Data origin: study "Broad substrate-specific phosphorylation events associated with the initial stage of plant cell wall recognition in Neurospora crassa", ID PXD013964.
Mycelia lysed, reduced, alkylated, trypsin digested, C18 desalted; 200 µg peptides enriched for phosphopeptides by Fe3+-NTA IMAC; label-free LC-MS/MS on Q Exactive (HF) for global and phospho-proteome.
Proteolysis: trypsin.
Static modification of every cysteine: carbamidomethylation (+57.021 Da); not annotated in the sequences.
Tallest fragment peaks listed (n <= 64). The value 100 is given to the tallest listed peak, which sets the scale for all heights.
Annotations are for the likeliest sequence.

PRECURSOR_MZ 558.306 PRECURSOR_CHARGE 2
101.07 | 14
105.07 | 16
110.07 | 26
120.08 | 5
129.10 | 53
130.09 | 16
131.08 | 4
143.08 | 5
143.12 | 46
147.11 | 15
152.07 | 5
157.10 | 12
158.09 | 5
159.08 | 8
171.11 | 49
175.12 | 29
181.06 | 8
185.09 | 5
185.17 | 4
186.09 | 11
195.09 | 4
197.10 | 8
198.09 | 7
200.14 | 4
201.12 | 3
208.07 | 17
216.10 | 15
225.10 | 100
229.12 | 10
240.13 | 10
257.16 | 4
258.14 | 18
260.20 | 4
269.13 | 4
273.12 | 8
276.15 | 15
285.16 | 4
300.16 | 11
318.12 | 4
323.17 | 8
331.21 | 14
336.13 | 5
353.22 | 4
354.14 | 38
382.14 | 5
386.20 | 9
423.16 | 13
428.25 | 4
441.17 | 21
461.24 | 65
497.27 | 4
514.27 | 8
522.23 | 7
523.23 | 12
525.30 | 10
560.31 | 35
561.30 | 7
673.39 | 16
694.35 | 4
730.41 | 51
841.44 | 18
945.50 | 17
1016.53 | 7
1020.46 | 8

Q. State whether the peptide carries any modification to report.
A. No, none.

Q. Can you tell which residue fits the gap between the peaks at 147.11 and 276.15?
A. For a gap of 129.04, the match is glutamate (E), with residue mass 129.04.

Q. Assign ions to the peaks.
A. 101.07 [imm(Q)], 129.10 [y(1)-H2O], 130.09 [y(1)-NH3], 143.12 [a(2)], 147.11 [y(1)], 171.11 [b(2)], 240.13 [b(3)-H2O], 258.14 [b(3)], 273.12 [internal SQG], 276.15 [y(2)], 285.16 [internal VGQ], 386.20 [b(4)], 461.24 [y(4)], 560.31 [y(5)], 673.39 [y(6)], 730.41 [y(7)], 841.44 [y(8)-NH3], 945.50 [y(9)], 1016.53 [y(10)]

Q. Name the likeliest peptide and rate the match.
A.
- VASQGLVGQEK [99%]